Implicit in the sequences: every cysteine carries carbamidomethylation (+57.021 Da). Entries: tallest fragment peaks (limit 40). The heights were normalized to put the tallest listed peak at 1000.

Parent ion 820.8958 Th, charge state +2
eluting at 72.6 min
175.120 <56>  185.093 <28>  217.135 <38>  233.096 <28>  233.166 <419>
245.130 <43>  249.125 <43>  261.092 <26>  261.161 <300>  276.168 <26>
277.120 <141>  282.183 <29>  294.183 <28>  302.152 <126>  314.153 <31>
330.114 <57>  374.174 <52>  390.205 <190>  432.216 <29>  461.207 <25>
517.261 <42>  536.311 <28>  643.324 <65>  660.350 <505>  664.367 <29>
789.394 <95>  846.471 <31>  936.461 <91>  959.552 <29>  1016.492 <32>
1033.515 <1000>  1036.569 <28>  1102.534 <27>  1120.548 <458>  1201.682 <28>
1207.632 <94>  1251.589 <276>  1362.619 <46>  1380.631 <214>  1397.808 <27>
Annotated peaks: 175.120 (y1); 276.168 (y2); 660.350 (y5); 789.394 (y6); 936.461 (y7); 1033.515 (y8); 517.261 (y8++); 1120.548 (y9); 1251.589 (y10); 1380.631 (y11); 261.161 (b2); 390.205 (b3); 643.324 (y5-NH3); 1016.492 (y8-NH3); 1102.534 (y9-H2O); 1362.619 (y11-H2O); 233.166 (a2); 185.093 (internal SP); 217.135 (internal PF-CO); 233.096 (internal EM-CO); 245.130 (internal PF); 249.125 (internal FE-CO); 261.092 (internal EM); 277.120 (internal FE); 374.174 (internal PFE); 461.207 (internal SPFE)
Rank 1: LFEMSPFEPWTTR (confidence 0.99)
Matched intensity: 88%
Backbone bonds with an ion: 9 of 12
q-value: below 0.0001
Organism: Zalophus californianus

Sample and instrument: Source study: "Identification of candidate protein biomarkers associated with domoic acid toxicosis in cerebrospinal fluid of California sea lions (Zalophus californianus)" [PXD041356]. The sample under study is from Zalophus californianus. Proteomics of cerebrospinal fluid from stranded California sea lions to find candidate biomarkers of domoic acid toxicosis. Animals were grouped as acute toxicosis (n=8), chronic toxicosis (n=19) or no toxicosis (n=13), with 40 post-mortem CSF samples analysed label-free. Recorded for this sample: material: cerebrospinal fluid; setting: stranded animals in rehabilitation, collected post-mortem. Enzyme: trypsin. Run on Orbitrap Fusion Lumos.